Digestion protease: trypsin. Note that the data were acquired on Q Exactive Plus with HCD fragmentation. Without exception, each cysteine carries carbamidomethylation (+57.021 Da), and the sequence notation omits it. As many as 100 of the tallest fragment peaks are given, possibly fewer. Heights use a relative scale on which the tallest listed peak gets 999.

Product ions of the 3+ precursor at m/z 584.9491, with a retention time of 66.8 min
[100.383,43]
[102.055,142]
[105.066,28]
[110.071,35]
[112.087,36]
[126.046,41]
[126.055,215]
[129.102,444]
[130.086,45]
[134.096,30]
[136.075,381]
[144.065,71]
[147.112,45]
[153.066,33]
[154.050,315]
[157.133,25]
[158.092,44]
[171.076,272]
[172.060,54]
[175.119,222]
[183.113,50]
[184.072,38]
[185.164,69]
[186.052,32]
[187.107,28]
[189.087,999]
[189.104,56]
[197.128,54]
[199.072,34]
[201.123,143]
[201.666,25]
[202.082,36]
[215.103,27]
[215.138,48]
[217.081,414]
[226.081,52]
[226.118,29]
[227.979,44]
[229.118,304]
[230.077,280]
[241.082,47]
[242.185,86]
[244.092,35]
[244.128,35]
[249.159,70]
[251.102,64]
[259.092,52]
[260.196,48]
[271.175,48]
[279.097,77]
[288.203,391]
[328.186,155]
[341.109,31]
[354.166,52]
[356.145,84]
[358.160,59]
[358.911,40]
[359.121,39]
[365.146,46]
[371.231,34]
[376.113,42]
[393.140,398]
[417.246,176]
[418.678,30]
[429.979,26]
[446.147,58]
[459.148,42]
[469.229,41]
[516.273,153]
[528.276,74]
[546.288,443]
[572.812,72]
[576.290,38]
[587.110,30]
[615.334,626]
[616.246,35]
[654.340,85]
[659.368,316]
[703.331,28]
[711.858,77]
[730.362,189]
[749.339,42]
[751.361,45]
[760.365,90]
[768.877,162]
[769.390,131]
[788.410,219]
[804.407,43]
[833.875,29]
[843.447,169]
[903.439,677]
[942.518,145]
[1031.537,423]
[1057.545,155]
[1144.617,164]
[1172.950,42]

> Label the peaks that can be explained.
{"175.119": "y1 +R", "288.203": "y2 +L", "417.246": "y3 +E", "546.288": "y4 +E", "659.368": "y5 +I", "788.410": "y6 +E", "903.439": "y7 +D", "1031.537": "y8 +K", "516.273": "y8++", "1144.617": "y9 +L", "572.812": "y9++", "654.340": "y10++ +Y", "711.858": "y11++ +D", "768.877": "y12++ +N", "217.081": "b2 +SE", "446.147": "b4 +ND", "158.092": "y1-NH3", "271.175": "y2-NH3", "528.276": "y4-H2O", "760.365": "y12-NH3++", "199.072": "b2-H2O", "189.087": "a2", "202.082": "ND-CO internal", "226.081": "EN-H2O internal", "230.077": "ND internal", "241.082": "EE-H2O internal", "242.185": "LK internal", "244.092": "EN internal", "244.128": "KD internal", "251.102": "DY-CO internal", "259.092": "EE internal", "279.097": "DY internal", "341.109": "END-H2O internal", "358.160": "DEI internal", "359.121": "END internal", "393.140": "NDY internal", "102.055": "immonium E", "112.087": "immonium R-NH3", "136.075": "immonium Y"}

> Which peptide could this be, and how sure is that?
SENDYLKDEIEELR
Confidence: very strong
Close rivals: none found
Probable second peptide in the scan: IDVLDPEELK, 2+, precursor 585.82. Ions: y1 147.112, b2 229.118, y2 260.196, b3 328.186, y5 615.334, y6 730.362, y7 843.447, y8 942.518, y9 1057.545